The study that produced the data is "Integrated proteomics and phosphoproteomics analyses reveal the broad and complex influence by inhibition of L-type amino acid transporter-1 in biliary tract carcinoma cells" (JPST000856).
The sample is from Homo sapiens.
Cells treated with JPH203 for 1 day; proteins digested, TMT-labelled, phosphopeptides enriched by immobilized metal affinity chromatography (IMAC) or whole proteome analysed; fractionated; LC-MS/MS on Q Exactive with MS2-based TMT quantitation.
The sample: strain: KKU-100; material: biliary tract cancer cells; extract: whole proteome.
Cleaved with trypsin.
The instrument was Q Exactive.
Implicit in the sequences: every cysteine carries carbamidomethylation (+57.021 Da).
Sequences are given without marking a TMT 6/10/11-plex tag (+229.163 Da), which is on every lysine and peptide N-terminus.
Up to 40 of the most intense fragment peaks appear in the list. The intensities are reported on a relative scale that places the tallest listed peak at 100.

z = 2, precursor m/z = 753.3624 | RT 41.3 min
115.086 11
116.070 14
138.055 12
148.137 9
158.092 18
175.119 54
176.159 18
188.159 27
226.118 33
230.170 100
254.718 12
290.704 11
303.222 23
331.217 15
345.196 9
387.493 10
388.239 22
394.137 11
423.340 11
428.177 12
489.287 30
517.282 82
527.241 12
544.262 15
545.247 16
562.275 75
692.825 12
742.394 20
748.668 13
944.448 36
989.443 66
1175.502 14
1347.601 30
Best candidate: TGEPQSDQQMR, secure, 99%
Modified residues: only the fixed ones; Intensity explained: 74%; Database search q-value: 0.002; Precursor neutral mass: 1504.710 Da
Explained peaks: 158.092 y1-NH3, 175.119 y1, 226.118 int. PQ, 230.170 whole tag, 303.222 a1, 331.217 b1, 388.239 b2, 428.177 int. PQSD, 489.287 a3, 517.282 b3, 544.262 y4-H2O, 545.247 y4-NH3, 562.275 y4, 742.394 b5, 944.448 b7, 989.443 y8, 1175.502 y10